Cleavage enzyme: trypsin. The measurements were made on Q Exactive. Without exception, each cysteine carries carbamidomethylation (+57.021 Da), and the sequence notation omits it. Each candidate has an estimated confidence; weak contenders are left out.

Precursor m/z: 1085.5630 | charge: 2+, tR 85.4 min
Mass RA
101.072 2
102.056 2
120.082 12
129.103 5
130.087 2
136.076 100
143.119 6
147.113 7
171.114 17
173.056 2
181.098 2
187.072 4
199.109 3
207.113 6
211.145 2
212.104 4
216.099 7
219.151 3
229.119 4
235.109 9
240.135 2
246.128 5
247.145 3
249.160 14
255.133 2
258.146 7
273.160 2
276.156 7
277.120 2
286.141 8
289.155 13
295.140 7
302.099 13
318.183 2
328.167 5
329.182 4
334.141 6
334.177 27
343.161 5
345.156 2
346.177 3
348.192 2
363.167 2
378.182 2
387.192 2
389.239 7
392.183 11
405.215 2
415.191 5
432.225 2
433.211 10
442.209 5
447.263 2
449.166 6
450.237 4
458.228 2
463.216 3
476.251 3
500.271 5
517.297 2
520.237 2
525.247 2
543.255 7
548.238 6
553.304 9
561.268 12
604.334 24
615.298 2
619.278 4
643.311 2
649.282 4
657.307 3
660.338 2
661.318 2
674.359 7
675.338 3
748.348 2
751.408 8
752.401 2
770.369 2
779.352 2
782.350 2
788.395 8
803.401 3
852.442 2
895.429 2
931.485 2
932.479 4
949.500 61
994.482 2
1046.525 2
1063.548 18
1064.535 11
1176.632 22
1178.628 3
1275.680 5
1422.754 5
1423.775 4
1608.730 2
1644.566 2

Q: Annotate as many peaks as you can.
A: 147.113 -> y1, 276.156 -> y2, 389.239 -> y3, 517.297 -> y4, 604.334 -> y5, 751.408 -> y6, 852.442 -> y7, 949.500 -> y8, 1063.548 -> y9, 1176.632 -> y10, 1275.680 -> y11, 1422.754 -> y12, 171.114 -> b2, 334.177 -> b3, 447.263 -> b4, 748.348 -> b7, 895.429 -> b8, 994.482 -> b9, 129.103 -> y1-18, 130.087 -> y1-17, 258.146 -> y2-18, 500.271 -> y4-17, 931.485 -> y8-18, 932.479 -> y8-17, 1046.525 -> y9-17, 143.119 -> a2, 173.056 -> internal DG, 181.098 -> internal PT-18, 187.072 -> internal GE, 199.109 -> internal PT, 207.113 -> internal AY-28, 212.104 -> internal NP, 216.099 -> internal SQ, 219.151 -> internal FV-28, 229.119 -> internal LD, 235.109 -> internal AY, 247.145 -> internal FV, 277.120 -> internal EF, 286.141 -> internal LDG, 302.099 -> internal DGE, 328.167 -> internal PTF-18, 329.182 -> internal SQI, 334.141 -> internal GEF, 345.156 -> internal FSQ-18, 346.177 -> internal PTF, 348.192 -> internal AYL, 363.167 -> internal FSQ, 392.183 -> internal YLD, 433.211 -> internal GEFV, 449.166 -> internal DGEF, 458.228 -> internal SQIE, 463.216 -> internal AYLD, 476.251 -> internal FSQI, 561.268 -> internal PTFSQ, 101.072 -> Imm-Q, 102.056 -> Imm-E, 120.082 -> Imm-F, 136.076 -> Imm-Y

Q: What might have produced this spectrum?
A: {"VAYLDGEFVINPTFSQIEK": "secure, 99%"}

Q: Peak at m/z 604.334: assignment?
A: Peak at m/z 604.334, assigned y5: the last 5 residues (SQIEK), charge 1+.

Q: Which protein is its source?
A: Polyribonucleotide nucleotidyltransferase (pnp, A0AA87NT67, Treponema medium), residues 152 to 170.

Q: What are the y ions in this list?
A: y1, y2, y3, y4, y5, y6, y7, y8, y9, y10, y11 and y12.

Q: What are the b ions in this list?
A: b2, b3, b4, b7, b8 and b9.